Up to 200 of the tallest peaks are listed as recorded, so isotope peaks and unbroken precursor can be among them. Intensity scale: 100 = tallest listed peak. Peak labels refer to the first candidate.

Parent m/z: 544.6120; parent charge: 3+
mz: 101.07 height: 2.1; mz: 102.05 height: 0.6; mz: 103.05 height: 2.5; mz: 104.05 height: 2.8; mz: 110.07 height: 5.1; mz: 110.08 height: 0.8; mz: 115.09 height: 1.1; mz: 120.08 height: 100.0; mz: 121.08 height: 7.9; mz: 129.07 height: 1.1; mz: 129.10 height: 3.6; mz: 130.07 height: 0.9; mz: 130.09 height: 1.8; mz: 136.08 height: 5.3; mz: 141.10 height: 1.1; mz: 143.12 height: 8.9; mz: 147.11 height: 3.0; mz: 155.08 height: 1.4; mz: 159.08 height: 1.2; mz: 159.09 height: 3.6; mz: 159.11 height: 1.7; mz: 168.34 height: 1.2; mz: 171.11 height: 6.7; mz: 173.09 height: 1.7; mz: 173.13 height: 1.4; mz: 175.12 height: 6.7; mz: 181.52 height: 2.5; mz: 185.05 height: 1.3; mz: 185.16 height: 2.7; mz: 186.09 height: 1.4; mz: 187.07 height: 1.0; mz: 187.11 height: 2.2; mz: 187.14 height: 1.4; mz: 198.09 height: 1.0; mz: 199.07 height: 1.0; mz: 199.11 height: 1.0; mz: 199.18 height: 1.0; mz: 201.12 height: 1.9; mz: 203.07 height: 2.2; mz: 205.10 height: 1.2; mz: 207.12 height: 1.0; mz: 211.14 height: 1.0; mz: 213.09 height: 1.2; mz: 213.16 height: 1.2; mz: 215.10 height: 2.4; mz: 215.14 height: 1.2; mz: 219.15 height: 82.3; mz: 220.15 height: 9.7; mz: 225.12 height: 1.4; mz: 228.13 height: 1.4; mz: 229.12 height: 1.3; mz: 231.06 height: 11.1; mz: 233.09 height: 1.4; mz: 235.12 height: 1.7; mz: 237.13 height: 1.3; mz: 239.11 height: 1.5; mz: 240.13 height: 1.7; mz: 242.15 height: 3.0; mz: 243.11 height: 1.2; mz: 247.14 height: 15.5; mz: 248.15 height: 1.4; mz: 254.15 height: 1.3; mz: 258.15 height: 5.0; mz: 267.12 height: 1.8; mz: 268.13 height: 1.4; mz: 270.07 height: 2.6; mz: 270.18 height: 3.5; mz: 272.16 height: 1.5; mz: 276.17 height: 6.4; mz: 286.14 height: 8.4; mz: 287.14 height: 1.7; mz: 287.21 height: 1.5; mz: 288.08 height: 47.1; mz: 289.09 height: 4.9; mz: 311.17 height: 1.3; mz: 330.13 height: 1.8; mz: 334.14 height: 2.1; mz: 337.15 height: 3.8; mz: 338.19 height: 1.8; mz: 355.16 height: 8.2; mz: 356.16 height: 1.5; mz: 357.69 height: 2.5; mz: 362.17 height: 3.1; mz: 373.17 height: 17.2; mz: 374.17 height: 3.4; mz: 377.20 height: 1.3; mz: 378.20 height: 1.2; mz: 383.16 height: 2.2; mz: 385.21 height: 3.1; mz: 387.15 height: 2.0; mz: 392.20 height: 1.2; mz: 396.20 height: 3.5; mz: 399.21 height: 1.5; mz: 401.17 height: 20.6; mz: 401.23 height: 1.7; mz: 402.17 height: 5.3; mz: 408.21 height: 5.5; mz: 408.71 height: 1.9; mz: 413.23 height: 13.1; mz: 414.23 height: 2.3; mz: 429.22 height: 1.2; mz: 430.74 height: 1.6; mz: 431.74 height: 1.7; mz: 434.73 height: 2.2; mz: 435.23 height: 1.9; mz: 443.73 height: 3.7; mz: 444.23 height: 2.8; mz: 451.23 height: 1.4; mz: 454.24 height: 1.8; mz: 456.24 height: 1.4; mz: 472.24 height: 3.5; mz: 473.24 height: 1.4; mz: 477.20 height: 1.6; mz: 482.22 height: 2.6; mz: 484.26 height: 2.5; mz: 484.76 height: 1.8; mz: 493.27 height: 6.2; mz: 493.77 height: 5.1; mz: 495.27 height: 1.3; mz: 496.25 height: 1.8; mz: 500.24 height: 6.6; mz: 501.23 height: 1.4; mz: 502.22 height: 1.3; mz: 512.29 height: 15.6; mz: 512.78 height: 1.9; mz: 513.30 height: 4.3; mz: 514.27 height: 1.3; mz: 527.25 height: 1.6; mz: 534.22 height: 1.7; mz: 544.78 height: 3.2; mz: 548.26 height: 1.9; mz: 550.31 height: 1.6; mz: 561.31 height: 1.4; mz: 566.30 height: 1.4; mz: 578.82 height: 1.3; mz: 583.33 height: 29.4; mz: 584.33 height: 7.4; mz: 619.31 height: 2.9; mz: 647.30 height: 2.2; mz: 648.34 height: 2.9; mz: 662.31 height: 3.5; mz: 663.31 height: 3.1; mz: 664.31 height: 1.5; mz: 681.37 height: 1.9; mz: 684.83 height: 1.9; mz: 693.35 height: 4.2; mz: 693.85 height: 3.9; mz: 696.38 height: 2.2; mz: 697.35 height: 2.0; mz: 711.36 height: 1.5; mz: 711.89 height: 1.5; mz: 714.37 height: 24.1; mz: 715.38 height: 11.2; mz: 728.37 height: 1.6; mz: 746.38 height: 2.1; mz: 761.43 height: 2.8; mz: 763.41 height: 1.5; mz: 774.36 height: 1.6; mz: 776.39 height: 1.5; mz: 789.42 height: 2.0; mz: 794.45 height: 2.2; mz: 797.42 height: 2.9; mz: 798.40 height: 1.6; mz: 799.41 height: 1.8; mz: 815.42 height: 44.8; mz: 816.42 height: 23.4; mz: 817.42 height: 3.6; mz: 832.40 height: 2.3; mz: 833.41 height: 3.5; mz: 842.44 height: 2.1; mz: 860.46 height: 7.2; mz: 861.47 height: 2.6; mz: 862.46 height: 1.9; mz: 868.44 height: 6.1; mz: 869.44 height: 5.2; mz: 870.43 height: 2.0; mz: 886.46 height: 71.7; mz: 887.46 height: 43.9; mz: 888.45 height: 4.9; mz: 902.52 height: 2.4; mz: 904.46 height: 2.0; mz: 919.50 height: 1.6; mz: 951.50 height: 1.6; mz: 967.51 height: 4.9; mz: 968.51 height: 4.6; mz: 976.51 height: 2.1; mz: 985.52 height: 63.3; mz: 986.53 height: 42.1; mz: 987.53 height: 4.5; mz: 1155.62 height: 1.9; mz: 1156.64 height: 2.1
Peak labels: Imm-M = 104.05, Imm-H = 110.07, Imm-F = 120.08, Imm-F M+1 = 121.08, internal GI-CO = 143.12, internal AT-H2O = 155.08, internal GI = 171.11, internal AT = 173.09, y1 = 175.12, internal IV-CO = 185.16, internal VD-CO = 187.11, internal DD-CO = 203.07, internal TM-CO = 205.10, y3 2+ = 207.12, internal IV = 213.16, internal VD = 215.10, a2 = 219.15, a2 M+1 = 220.15, internal DD = 231.06, internal TM = 233.09, internal VH = 237.13, internal HT = 239.11, b2 = 247.14, b2 M+1 = 248.15, internal GIV = 270.18, y2 = 276.17, internal DGI = 286.14, internal DGI M+1 = 287.14, internal DDG = 288.08, internal DDG M+1 = 289.09, internal VDD = 330.13, y6 2+ = 357.69, b3 = 362.17, internal DGIV = 385.21, internal VDDG = 387.15, y3-NH3 = 396.20, y7-H2O 2+ = 399.21, internal DDGI = 401.17, internal DDGI M+1 = 402.17, y7 2+ = 408.21, y7 2+ M+1 = 408.71, y3 = 413.23, y3 M+1 = 414.23, y8-H2O 2+ = 434.73, y8-H2O 2+ M+1 = 435.23, y8 2+ = 443.73, y9-H2O 2+ = 484.26, y9-H2O 2+ M+1 = 484.76, y9 2+ = 493.27, y9 2+ M+1 = 493.77, y4 = 512.29, y4 M+1 = 513.30, b5 = 534.22, y5-NH3 = 566.30, y5 = 583.33, y5 M+1 = 584.33, a6 = 619.31, b6 = 647.30, y13-NH3 2+ = 684.83, y13 2+ = 693.35, y13 2+ M+1 = 693.85, y6-NH3 = 697.35, y6 = 714.37, y6 M+1 = 715.38, b7-H2O = 728.37, b7 = 746.38, y7-H2O = 797.42, y7-NH3 = 798.40, b8-H2O = 799.41, y7 = 815.42, p 2+ = 816.42, y8-H2O = 868.44, y8-H2O M+1 = 869.44, y8 = 886.46, y8 M+1 = 887.46, y9-H2O = 967.51, y9-H2O M+1 = 968.51, y9 = 985.52, y9 M+1 = 986.53, y9 M+2 = 987.53
Peptide: FVDDGIVATMAVHTR - almost certain, 99%
PTMs: none
Calculated mass: 1630.8137 Da
Mass error: +0.3 ppm
Source protein: FACT complex subunit (FACT140, A0A125YHC4)
Location: 235-249

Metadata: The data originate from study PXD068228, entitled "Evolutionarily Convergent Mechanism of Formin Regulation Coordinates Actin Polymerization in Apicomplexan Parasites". The sample is from Toxoplasma gondii ME49. Recorded for this sample: strain: ME49; extract: in-gel tryptic digest. The digest was prepared with trypsin. Mass spectrometer: Orbitrap Eclipse.